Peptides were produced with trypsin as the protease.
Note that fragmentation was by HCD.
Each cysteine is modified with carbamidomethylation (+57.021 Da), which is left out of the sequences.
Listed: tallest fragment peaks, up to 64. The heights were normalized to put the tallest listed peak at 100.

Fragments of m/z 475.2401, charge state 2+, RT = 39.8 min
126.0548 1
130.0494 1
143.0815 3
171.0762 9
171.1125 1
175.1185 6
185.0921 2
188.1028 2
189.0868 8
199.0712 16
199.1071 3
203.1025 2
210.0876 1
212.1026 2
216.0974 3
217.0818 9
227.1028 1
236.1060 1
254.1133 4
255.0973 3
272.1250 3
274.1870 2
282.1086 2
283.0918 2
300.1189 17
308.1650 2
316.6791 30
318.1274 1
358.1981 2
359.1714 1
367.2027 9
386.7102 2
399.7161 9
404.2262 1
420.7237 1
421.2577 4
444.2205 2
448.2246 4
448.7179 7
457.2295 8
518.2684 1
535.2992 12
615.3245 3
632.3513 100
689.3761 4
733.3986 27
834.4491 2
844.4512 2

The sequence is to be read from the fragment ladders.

The precursor's neutral mass is 948.466 Da, given m/z 475.2401 and charge 2+.

y-ion ladder, read starting at the C-terminus, from H2O plus a proton (19.018):
y1 175.1185: +156.1007 = R
y2 274.1870: +99.0685 = V
y3 421.2577: +147.0707 = F
y4 535.2992: +114.0415 = N
y5 632.3513: +97.0521 = P
y6 733.3986: +101.0473 = T
y7 834.4491: +101.0505 = T
Taking the last y ion from MH+ leaves 115.02 = a mass that would fit D

Reading the b ions from the N-terminus, with a proton (1.007) as the start:
b2 217.0818: +216.0745 = a gap, perhaps D + T, or E + S
b3 318.1274: +101.0456 = T

The steps fix {115.02}TTPNFVR, where a mass stands for residues that they leave open.

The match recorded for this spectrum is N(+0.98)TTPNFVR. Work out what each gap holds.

115.02: N(+0.98), 115.027 by calculation
Peptide mass: 948.466 Da (calculated).

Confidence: near certain, 99%
Peaks accounted for: [(175.1185, "y1 +R"), (274.1870, "y2 +V"), (421.2577, "y3 +F"), (535.2992, "y4 +N"), (632.3513, "y5 +P"), (316.6791, "y5^2"), (733.3986, "y6 +T"), (367.2027, "y6^2"), (834.4491, "y7 +T"), (217.0818, "b2 +N(+0.98)T"), (318.1274, "b3 +T"), (404.2262, "y3-17"), (518.2684, "y4-17"), (615.3245, "y5-17"), (308.1650, "y5-17^2"), (358.1981, "y6-18^2"), (199.0712, "b2-18"), (300.1189, "b3-18"), (189.0868, "a2"), (171.1125, "internal TP-28"), (185.0921, "internal TT-18"), (199.1071, "internal TP"), (203.1025, "internal TT"), (212.1026, "internal PN"), (359.1714, "internal PNF")]